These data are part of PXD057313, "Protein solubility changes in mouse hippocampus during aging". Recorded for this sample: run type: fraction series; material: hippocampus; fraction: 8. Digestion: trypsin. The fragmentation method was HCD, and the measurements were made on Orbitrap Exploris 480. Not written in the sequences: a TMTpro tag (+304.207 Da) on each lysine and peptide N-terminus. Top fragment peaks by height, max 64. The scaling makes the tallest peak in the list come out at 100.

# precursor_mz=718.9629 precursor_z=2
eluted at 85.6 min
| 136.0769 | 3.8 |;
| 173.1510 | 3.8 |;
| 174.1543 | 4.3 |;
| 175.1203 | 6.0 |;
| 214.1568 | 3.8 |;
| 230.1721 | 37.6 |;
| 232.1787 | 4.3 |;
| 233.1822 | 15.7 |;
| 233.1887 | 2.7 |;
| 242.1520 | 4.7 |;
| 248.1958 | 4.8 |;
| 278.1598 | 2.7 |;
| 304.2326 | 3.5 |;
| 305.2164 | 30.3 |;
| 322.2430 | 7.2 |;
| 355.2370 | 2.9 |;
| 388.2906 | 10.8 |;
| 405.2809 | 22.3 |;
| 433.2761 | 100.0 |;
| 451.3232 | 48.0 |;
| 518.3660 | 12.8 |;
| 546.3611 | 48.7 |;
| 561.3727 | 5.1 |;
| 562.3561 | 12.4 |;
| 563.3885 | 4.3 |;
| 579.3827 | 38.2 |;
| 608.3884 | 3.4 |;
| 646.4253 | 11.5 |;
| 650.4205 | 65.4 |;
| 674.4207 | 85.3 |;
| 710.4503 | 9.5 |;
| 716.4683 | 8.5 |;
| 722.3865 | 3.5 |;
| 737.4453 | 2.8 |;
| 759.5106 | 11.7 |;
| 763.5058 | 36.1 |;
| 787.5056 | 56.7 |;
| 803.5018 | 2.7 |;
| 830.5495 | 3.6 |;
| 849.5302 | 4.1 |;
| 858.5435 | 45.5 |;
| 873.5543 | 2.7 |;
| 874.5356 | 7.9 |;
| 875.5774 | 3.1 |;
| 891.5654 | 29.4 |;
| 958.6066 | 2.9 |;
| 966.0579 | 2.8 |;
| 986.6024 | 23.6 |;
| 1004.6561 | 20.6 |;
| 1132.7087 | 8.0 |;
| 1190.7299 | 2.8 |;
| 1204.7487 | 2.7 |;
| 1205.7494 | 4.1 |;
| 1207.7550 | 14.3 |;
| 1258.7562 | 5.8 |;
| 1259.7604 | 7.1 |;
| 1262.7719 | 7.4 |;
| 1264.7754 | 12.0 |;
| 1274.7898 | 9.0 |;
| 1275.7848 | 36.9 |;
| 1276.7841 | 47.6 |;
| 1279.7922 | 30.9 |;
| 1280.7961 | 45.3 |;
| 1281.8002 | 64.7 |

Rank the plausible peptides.
QIQLAQK
Certainty: 0.99

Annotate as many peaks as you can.
y1 451.32; y2 579.38; y3 650.42; y4 763.51; y5 891.57; y6 1004.66; b1 433.28; b2 546.36; b3 674.42; b4 787.51; b5 858.54; b6 986.60; y2-H2O 561.37; y2-NH3 562.36; y5-NH3 874.54; a1 405.28; a2 518.37; a3 646.43; a4 759.51; a5 830.55; a6 958.61; prec-NH3++ 710.45; int IQ-CO 214.16; int IQ 242.15; int IQL 355.24; whole tag 305.22

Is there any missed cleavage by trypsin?
There are none.

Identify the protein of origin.
Hepatocyte growth factor-regulated tyrosine kinase substrate (Hgs, Q99LI8), residues 505 to 511.

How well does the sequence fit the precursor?
A theoretical m/z of 718.9577 puts the error at +7.3 ppm.